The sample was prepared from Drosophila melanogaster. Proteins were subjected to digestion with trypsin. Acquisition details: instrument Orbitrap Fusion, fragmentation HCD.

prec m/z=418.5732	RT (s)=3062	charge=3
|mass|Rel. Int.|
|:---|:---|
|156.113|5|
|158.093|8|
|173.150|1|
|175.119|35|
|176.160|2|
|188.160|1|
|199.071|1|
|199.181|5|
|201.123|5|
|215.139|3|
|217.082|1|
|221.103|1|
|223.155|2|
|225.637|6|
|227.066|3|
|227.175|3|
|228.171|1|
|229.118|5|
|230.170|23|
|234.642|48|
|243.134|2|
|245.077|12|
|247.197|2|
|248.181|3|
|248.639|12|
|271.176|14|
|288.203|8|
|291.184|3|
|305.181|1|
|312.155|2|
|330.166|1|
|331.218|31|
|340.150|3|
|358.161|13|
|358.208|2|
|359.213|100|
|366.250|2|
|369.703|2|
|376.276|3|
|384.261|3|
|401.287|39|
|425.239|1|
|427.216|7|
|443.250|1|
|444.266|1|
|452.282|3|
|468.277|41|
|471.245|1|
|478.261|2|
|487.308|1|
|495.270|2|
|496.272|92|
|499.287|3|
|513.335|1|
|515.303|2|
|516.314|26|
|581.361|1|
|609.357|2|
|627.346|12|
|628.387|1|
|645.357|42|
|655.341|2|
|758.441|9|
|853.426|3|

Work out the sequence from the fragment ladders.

Given a precursor m/z of 418.5732 and a charge of 3+, the neutral mass equals 1252.698 Da.

y series from the C-terminal end, starting value H2O + H+ (19.018):
y1 175.119: +156.101 = R
y2 288.203: +113.084 = L/I
y3 401.287: +113.084 = L/I
y4 516.314: +115.027 = D
y5 645.357: +129.043 = E
y6 758.441: +113.084 = L/I
Last y ion to MH+: 495.26 = a gap that may be E + H, after taking off the terminal +229.16 (this step gives no order)

From the N-terminus, the b series, with one proton (1.007) as its origin:
b1 359.213: +358.206 = E with the terminal +229.16
b2 496.272: +137.059 = H
b3 609.357: +113.085 = L/I
b5 853.426: +244.069 = a gap that may be D + E, or M(+15.99) + P (this step gives no order)
Subtracting water and the last b ion from MH+: 382.27 = a gap of unknown composition

Spectrum assigned to (+229.16)-EHIEDLLR (calc. 1252.698 Da). Caveat: nothing in these steps tells L from I.

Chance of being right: 99%
Peak labels: 175.119: y1 | 288.203: y2 | 401.287: y3 | 516.314: y4 | 645.357: y5 | 758.441: y6 | 359.213: b1 | 496.272: b2 | 248.639: b2++ | 609.357: b3 | 305.181: b3++ | 369.703: b4++ | 853.426: b5 | 427.216: b5++ | 158.093: y1-NH3 | 271.176: y2-NH3 | 384.261: y3-NH3 | 499.287: y4-NH3 | 627.346: y5-H2O | 478.261: b2-H2O | 331.218: a1 | 468.277: a2 | 581.361: a3 | 199.181: int LL-CO | 201.123: int DL-CO | 215.139: int IE-CO | 217.082: int ED-CO | 227.066: int ED-H2O | 227.175: int LL | 229.118: int DL | 243.134: int IE | 245.077: int ED | 340.150: int IED-H2O | 358.161: int IED | 471.245: int IEDL | 230.170: tag ion